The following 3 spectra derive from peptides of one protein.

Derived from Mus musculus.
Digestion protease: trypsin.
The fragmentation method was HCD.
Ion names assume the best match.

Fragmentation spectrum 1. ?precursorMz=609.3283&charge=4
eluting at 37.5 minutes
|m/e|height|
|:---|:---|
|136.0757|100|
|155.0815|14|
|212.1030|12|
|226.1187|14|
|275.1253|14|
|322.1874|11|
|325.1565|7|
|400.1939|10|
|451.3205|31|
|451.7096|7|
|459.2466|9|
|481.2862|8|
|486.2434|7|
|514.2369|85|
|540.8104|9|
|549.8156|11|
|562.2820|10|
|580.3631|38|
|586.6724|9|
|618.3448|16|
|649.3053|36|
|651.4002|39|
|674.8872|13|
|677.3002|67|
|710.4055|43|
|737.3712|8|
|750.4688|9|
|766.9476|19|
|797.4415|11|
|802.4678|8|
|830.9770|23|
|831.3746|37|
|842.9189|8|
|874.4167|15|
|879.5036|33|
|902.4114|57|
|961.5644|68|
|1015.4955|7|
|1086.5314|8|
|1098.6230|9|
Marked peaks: 136.0757 = imm. Y | 155.0815 = int. PG | 212.1030 = int. PN | 226.1187 = int. PGA | 275.1253 = int. HH | 322.1874 = int. AIH | 400.1939 = b3 | 451.3205 = y1 | 451.7096 = b8 2+ | 459.2466 = int. AIHH | 481.2862 = y6 2+ | 486.2434 = a4 | 514.2369 = b4 | 540.8104 = y7-H2O 2+ | 549.8156 = y7 2+ | 562.2820 = b15 3+ | 580.3631 = y2 | 586.6724 = y14 3+ | 618.3448 = y8 2+ | 649.3053 = a5 | 651.4002 = y3 | 674.8872 = y9 2+ | 677.3002 = b5 | 710.4055 = y10 2+ | 737.3712 = b13 2+ | 750.4688 = y4 | 766.9476 = y11 2+ | 802.4678 = y12 2+ | 830.9770 = y13 2+ | 831.3746 = b7 | 842.9189 = b15 2+ | 874.4167 = a8 | 879.5036 = y14 2+ | 902.4114 = b8 | 961.5644 = y6 | 1015.4955 = b9 | 1086.5314 = b10 | 1098.6230 = y7
Candidates:
1. RDQNYPGAIAIHHPNVAEK(tmtpro) (99%)

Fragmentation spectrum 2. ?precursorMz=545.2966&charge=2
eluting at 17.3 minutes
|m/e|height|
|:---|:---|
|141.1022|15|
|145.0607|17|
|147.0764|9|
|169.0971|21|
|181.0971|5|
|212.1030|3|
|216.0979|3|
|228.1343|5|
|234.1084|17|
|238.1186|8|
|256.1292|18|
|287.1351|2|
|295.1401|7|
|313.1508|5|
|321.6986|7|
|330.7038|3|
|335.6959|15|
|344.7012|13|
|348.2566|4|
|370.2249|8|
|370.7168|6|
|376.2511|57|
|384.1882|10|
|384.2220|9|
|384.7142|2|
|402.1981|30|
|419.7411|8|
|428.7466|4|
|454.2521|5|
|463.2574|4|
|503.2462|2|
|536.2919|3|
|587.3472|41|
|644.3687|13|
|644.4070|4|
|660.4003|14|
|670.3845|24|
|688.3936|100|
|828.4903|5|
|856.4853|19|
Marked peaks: 141.1022 = int. PA-CO | 145.0607 = int. SG | 147.0764 = y2 | 169.0971 = int. PA | 212.1030 = int. PN | 216.0979 = y3-H2O | 234.1084 = y3 | 238.1186 = int. PAS-H2O | 256.1292 = int. PAS | 287.1351 = y4-H2O | 295.1401 = int. PNT-H2O | 313.1508 = int. PNT | 348.2566 = a1 | 376.2511 = b1 | 384.1882 = y5-H2O | 402.1981 = y5 | 503.2462 = y6 | 536.2919 = parent-H2O 2+ | 587.3472 = b3 | 660.4003 = a4 | 670.3845 = b4-H2O | 688.3936 = b4 | 828.4903 = a6 | 856.4853 = b6
Candidates:
1. (tmtpro)-APNTPASGA (99%)

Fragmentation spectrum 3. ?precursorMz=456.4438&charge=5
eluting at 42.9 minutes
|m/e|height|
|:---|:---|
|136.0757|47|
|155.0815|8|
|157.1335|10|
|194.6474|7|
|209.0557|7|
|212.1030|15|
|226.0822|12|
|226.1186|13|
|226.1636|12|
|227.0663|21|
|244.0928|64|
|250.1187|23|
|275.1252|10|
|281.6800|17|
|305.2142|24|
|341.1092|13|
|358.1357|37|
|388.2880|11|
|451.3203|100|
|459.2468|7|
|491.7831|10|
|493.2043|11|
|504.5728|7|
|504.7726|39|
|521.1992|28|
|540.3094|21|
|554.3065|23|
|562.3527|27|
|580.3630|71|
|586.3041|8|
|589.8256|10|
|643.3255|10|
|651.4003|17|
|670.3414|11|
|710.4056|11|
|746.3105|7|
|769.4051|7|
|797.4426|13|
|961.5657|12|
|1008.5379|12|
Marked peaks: 136.0757 = imm. Y | 155.0815 = int. PG | 212.1030 = int. PN | 226.0822 = b2-H2O | 226.1186 = int. PGA | 226.1636 = y1 2+ | 227.0663 = b2-NH3 | 244.0928 = b2 | 275.1252 = int. HH | 281.6800 = y2-H2O 2+ | 305.2142 = whole tag | 341.1092 = b3-NH3 | 358.1357 = b3 | 451.3203 = y1 | 459.2468 = int. AIHH | 493.2043 = a4 | 521.1992 = b4 | 562.3527 = y2-H2O | 580.3630 = y2 | 651.4003 = y3 | 710.4056 = y10 2+ | 746.3105 = b7 | 961.5657 = y6
Candidates:
1. DQNYPGAIAIHHPNVAEK(tmtpro) (99%)

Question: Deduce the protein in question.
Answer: Protease 1 (P15636, Achromobacter lyticus).

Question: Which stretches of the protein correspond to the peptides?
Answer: APNTPASGA (287-295), RDQNYPGAIAIHHPNVAEK (342-360), DQNYPGAIAIHHPNVAEK (343-360).

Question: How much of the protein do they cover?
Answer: The sequence coverage is 28 of 653 residues, equal to 4%.